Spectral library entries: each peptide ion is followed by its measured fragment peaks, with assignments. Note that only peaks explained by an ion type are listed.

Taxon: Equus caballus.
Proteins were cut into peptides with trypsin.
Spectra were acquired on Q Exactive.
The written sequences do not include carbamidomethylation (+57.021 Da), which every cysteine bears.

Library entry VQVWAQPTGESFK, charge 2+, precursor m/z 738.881
101.0718=92 [imm Q];120.0814=150 [imm F];129.1027=306 [y1-18];130.0866=57 [y1-17];147.1133=99 [y1];159.0922=180 [imm W];211.1081=208 [b2-17];228.1350=999 [b2];286.1558=56 [internal VW];327.2033=173 [b3]
381.2139=142 [y3];385.1733=93 [internal PTGE];567.2787=95 [y5];765.3802=539 [y7];876.4070=100 [y8-17];964.4738=146 [y9];1150.5524=154 [y10];1249.6172=95 [y11]
Est. probability: 99%